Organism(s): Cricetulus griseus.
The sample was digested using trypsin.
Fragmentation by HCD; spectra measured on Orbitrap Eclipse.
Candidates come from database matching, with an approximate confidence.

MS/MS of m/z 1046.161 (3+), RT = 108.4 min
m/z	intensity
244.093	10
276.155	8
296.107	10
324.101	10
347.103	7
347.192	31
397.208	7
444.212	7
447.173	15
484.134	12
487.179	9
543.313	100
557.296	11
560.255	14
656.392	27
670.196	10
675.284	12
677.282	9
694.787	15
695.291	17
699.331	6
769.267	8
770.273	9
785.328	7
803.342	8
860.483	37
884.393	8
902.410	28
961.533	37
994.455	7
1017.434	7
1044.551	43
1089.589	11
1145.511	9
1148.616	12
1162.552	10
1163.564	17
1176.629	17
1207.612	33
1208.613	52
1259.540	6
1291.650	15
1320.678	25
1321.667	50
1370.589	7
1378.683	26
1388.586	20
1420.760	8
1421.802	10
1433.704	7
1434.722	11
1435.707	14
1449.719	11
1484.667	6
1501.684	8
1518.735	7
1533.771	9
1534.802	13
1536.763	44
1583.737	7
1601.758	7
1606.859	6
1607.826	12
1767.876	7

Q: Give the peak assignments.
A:
m/z 276.155: y2 +EK
m/z 347.192: y3 +A
m/z 543.313: y5 +PV
m/z 656.392: y6 +L
m/z 860.483: y8 +GF
m/z 961.533: y9 +T
m/z 1089.589: y10 +Q
m/z 1176.629: y11 +S
m/z 1291.650: y12 +D
m/z 1378.683: y13 +S
m/z 1449.719: y14 +A
m/z 1536.763: y15 +S
m/z 447.173: b4
m/z 560.255: b5 +L
m/z 675.284: b6 +D
m/z 803.342: b7 +Q
m/z 902.410: b8 +V
m/z 1017.434: b9 +D
m/z 1259.540: b11 +QN
m/z 1388.586: b12 +E
m/z 1501.684: b13 +L
m/z 1518.735: y15-H2O
m/z 785.328: b7-H2O
m/z 884.393: b8-H2O
m/z 244.093: DQ internal
m/z 397.208: PVAE internal
m/z 487.179: DQNE internal

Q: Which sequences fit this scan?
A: TTDELDQVDQNELVSASDSQTGFLPVAEK
Chance of being right: 0.99
Probable second peptide in the scan: C(+57.02)YC(+57.02)ADVIYPMAVVATAER [z=2] - b2 324.101, b3 484.134, b5 670.196, b6 769.267, y10 1044.551, y11 1207.612